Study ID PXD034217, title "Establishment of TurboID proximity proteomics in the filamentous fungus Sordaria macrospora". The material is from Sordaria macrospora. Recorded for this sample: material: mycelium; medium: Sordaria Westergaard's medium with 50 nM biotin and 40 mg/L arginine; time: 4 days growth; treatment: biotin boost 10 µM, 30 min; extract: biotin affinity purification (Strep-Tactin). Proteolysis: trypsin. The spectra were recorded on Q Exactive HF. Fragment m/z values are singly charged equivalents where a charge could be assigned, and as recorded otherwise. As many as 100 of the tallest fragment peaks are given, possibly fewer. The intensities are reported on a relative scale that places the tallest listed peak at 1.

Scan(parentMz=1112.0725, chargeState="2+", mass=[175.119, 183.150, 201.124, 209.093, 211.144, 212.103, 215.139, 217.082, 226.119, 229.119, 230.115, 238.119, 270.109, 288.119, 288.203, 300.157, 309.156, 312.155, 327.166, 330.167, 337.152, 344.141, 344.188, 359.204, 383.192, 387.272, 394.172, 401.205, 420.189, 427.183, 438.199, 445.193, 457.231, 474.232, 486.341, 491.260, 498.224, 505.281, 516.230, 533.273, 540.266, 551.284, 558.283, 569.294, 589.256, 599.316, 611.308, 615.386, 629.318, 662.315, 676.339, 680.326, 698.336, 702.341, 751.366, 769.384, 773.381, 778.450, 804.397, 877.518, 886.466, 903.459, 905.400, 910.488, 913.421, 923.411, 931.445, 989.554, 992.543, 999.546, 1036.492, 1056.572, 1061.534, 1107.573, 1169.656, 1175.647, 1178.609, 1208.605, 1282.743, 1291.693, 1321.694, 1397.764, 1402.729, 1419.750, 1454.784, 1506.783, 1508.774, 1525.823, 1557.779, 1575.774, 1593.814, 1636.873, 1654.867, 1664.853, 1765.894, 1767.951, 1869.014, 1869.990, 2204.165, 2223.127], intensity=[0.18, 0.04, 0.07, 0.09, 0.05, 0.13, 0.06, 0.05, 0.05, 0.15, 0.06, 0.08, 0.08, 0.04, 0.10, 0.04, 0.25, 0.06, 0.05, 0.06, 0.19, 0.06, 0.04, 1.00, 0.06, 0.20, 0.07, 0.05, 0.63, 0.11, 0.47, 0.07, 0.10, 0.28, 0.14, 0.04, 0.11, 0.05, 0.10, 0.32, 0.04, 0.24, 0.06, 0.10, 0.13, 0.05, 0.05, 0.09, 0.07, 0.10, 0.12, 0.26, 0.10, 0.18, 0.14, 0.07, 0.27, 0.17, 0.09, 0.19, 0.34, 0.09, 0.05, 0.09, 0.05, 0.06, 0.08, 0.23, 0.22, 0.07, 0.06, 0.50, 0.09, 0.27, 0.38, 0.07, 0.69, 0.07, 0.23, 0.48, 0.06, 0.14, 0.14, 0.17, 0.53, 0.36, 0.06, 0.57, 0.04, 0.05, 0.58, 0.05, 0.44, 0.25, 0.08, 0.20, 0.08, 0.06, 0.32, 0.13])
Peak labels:
m/z 359.204: y3
m/z 1525.823: y15
m/z 1454.784: y14
m/z 1056.572: y10
m/z 438.199: b5-H2O
m/z 1654.867: y16
m/z 1169.656: y11
m/z 886.466: y8
m/z 474.232: y4
m/z 773.381: y7
m/z 680.326: b7-H2O
m/z 551.284: b6-H2O
m/z 1282.743: y12
m/z 1767.951: y17
m/z 337.152: b4-H2O
m/z 702.341: y6
m/z 175.119: y1
m/z 229.119: int DI
m/z 751.366: b8-H2O
m/z 1397.764: y13
m/z 589.256: y5
m/z 212.103: int GAT-H2O
m/z 698.336: b7
m/z 569.294: b6
m/z 209.093: b2-H2O
m/z 1869.014: y18
m/z 201.124: int DI-CO
m/z 999.546: y9
m/z 215.139: int TL
m/z 1036.492: b11-H2O
m/z 230.115: int GAT
m/z 923.411: b10-H2O
m/z 327.166: int PGAT
m/z 226.119: int PGA
m/z 300.157: int ALD
Call: Q[+0.9840]PGATLEAGDILGILALDDPSR
Estimated confidence: high
Elemental formula: C96H159N25O35
Theoretical neutral mass: 2222.1430 Da
Error: -5.7 ppm
Explained intensity: 47%
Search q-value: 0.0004
Protein match: Biotin carboxylase (SMACR_09567, A0A8S8ZG96)
Position in protein: 745-766
Taxon: Sordaria macrospora
Neutral mass: 2222.130 Da